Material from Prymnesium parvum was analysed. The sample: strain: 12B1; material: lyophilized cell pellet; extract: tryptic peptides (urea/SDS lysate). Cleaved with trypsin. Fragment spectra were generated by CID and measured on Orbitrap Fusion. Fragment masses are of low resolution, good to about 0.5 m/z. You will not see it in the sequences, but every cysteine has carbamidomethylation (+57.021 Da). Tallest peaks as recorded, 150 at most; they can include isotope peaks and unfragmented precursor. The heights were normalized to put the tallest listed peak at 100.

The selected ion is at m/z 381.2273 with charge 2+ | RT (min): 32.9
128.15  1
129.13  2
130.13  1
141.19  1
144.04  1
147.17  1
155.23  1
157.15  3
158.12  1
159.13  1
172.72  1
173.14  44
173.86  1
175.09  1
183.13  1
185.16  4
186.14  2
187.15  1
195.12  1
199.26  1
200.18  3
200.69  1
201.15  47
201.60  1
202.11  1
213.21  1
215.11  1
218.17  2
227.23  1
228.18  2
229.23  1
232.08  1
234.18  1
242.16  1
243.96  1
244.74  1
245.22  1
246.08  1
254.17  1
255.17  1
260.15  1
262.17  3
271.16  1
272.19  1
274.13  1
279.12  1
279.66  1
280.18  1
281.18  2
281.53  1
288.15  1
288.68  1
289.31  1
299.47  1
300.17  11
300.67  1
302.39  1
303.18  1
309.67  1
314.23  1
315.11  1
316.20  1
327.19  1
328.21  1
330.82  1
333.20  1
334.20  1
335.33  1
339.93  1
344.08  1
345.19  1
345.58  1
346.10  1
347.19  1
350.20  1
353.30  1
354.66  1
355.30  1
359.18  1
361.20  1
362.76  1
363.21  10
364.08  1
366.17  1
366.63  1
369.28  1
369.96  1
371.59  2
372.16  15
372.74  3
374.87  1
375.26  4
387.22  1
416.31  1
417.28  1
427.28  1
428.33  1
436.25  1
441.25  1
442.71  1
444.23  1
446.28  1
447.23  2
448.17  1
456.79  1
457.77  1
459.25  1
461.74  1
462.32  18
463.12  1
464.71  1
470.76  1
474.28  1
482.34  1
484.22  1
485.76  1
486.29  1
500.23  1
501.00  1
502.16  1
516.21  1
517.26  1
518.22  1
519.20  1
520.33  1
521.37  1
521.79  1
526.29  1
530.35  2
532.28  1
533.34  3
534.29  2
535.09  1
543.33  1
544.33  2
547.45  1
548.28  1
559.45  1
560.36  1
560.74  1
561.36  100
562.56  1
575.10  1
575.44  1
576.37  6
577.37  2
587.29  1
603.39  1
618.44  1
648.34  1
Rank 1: TVVSLSR (secure, 98%)
PTMs: none
Monoisotopic mass: 760.4443 Da
Precursor mass error: -5.6 ppm
Share of listed intensity explained: 68%
Bonds covered: 4 of 6
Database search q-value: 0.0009
Protein's organism: Prymnesium parvum
Observed mass: 760.440 Da
Residues whose order the peaks leave open: T1-V2, S6-R7
Labelled peaks: 561.36 -> y5+, 201.15 -> b2+, 173.14 -> a2+, 462.32 -> y4+, 372.16 -> parent-H2O++, 300.17 -> b3+, 375.26 -> y3+, 157.15 -> y1-H2O+, 262.17 -> y2+, 281.18 -> y5++